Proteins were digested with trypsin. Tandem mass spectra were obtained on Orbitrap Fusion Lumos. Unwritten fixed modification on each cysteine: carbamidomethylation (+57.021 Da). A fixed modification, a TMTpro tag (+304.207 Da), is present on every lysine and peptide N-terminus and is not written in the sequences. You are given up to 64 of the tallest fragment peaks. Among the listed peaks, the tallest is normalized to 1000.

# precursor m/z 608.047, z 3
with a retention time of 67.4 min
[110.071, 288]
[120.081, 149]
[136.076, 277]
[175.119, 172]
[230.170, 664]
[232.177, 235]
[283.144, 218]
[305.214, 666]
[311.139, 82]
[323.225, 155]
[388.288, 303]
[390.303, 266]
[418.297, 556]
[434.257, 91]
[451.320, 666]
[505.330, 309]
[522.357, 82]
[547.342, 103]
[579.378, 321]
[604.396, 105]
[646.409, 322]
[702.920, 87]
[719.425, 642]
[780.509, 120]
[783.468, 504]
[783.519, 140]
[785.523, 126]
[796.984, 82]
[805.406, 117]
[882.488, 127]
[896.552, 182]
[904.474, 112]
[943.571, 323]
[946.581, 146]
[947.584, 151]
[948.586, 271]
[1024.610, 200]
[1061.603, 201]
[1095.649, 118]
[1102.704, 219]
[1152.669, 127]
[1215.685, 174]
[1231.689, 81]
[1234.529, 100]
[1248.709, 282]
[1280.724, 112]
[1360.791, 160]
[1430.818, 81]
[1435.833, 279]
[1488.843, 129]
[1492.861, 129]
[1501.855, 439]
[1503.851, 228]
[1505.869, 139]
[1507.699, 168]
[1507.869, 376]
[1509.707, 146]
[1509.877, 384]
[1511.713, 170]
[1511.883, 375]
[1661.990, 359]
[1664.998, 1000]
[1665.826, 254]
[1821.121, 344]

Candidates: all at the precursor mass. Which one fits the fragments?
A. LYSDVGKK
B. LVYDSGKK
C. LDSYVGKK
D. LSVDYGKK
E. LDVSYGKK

It is D, LSVDYGKK. How many b and y ions does each candidate match? 4 for A, 4 for B, 4 for C, 7 for D and 5 for E.

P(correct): 99%
Assigned peaks: 136.08 is Y immonium; 305.21 is cleaved tag; 390.30 is a1; 418.30 is b1; 451.32 is y1; 505.33 is b2; 604.40 is b3; 702.92 is y7^2; 719.43 is b4; 882.49 is b5